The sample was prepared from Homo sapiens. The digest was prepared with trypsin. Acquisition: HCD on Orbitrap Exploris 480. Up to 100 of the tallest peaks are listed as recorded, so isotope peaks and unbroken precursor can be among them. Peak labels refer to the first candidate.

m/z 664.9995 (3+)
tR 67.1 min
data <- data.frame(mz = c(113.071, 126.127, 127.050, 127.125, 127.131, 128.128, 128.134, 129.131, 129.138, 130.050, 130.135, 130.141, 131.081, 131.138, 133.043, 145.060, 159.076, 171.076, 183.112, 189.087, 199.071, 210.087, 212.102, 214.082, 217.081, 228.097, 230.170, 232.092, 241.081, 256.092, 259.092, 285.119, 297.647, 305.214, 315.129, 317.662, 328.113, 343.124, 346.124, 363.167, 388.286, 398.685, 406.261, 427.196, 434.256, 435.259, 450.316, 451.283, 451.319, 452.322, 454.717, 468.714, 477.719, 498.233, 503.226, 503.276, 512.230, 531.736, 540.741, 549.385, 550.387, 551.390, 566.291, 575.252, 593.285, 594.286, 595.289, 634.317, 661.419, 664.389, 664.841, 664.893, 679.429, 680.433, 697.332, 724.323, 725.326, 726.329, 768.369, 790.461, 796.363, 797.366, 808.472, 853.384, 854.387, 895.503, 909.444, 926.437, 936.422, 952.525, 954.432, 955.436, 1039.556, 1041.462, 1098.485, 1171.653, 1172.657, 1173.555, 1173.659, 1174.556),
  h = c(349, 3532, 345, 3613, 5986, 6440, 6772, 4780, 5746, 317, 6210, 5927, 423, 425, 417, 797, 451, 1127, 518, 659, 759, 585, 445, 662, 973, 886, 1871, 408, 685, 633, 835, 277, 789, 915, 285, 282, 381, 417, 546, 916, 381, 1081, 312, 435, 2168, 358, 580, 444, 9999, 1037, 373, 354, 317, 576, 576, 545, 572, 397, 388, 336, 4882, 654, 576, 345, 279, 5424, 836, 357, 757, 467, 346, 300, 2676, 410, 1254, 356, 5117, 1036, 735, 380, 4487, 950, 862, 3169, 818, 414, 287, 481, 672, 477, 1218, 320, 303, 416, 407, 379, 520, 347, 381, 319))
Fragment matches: 126.13 = tag reporter | 127.05 = internal SG-H2O | 127.13 = tag reporter | 127.13 = tag reporter | 128.13 = tag reporter | 128.13 = tag reporter | 129.13 = tag reporter | 129.14 = tag reporter | 130.14 = tag reporter | 130.14 = tag reporter | 131.08 = internal GT-CO | 131.14 = tag reporter | 133.04 = immonium C(cam) | 145.06 = internal SG | 159.08 = internal GT | 171.08 = internal TS-H2O | 189.09 = internal TS | 199.07 = internal SE-H2O | 214.08 = internal SGS-H2O | 217.08 = internal SE | 232.09 = internal SGS | 241.08 = internal EE-H2O | 259.09 = internal EE | 305.21 = tag ion | 328.11 = internal SEE-H2O | 346.12 = internal SEE | 406.26 = a1 | 434.26 = b1 | 435.26 = b1 M+1 | 451.32 = y1 | 452.32 = y1 M+1 | 550.39 = y2 | 551.39 = y2 M+1 | 566.29 = a2 | 594.29 = b2 | 595.29 = b2 M+1 | 661.42 = y3-H2O | 679.43 = y3 | 680.43 = y3 M+1 | 697.33 = a3 | 725.33 = b3 | 726.33 = b3 M+1 | 768.37 = a4 | 790.46 = y4-H2O | 796.36 = b4 | 797.37 = b4 M+1 | 808.47 = y4 | 853.38 = b5 | 854.39 = b5 M+1 | 895.50 = y5 | 926.44 = a6 | 936.42 = b6-H2O | 952.53 = y6 | 954.43 = b6 | 955.44 = b6 M+1 | 1039.56 = y7 | 1041.46 = b7 | 1098.49 = b8
Match: (tmtpro)-EC(cam)MAGTSGSEEVK(tmtpro)
How sure: 99%
Theoretical neutral mass: 1991.9789 Da
Error: -1.1 ppm
Explained intensity: 85%
Bonds covered: 12 of 12
Source protein: Kinectin (KTN1, Q86UP2)
Location: 1104-1116
Organism: Homo sapiens
Residues the ladder does not order: none